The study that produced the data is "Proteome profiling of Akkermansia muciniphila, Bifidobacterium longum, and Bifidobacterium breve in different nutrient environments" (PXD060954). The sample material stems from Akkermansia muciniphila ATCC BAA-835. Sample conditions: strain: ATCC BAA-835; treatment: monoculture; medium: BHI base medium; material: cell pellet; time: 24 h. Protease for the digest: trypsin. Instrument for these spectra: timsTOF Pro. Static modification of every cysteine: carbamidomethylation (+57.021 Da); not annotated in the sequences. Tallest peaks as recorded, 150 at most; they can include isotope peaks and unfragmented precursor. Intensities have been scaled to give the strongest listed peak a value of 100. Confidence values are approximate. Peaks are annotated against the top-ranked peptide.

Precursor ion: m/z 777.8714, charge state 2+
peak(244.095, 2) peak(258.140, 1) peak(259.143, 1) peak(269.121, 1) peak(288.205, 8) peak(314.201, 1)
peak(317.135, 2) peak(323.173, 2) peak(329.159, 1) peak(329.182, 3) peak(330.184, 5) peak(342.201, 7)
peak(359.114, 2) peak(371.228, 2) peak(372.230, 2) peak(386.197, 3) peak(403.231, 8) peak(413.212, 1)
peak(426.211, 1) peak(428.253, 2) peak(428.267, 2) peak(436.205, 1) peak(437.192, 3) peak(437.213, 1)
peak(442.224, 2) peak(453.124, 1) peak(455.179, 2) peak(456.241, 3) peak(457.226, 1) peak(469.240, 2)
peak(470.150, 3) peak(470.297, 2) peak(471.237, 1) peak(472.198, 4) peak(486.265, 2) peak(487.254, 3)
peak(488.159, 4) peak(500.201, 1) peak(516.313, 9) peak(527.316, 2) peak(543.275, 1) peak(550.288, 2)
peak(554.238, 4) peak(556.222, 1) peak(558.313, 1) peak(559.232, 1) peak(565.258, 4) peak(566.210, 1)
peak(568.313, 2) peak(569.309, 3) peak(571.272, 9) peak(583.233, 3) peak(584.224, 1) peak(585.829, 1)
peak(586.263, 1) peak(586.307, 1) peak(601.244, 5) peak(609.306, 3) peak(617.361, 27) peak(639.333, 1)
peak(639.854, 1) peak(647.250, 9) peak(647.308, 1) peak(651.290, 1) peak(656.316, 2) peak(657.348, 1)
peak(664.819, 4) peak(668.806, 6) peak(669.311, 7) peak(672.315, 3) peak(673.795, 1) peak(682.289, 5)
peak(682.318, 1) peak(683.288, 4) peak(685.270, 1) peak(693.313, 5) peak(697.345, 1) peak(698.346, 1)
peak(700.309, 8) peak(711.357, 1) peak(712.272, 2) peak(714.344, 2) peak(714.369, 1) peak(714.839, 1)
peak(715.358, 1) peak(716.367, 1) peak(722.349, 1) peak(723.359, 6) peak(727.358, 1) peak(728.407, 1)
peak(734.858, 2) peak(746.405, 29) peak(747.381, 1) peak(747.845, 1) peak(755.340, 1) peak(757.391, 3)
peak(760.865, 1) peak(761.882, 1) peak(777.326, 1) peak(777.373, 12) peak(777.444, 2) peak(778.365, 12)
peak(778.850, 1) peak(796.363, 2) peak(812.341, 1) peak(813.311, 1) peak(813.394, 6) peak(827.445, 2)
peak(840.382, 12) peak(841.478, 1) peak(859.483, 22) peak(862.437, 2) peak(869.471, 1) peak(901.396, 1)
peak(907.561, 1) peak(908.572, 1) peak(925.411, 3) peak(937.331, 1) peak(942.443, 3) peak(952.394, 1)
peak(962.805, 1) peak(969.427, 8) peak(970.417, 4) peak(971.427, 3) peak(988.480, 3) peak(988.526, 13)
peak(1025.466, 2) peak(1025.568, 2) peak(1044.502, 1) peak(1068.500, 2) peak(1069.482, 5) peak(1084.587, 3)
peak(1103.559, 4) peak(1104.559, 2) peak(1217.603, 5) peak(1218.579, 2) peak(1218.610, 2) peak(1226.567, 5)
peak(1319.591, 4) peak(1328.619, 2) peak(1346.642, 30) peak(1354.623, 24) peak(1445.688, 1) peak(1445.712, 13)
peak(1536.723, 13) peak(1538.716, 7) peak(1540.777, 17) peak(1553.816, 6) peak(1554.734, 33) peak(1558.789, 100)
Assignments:
329.182	b3
386.197	b4
437.192	y3
469.240	b5-H2O
487.254	b5
565.258	y4
568.313	b6-H2O
586.307	b6
668.806	y11-H2O^2+
669.311	y11-NH3^2+
693.313	y5
697.345	b7-H2O
698.346	b7-NH3
715.358	b7
716.367	b7 isotope
840.382	y6
862.437	b8
952.394	y7-NH3
969.427	y7
1068.500	y8
1226.567	y10
1354.623	y11
1554.734	parent
What it could be:
- SIQGTVEFQQMMR	good
Mods: none; Formula: C65H107N19O21S2; Cleavages seen: 9 of 12; Precursor neutral mass: 1553.728 Da; Stretches of unproven order: S1-I2, M11-R13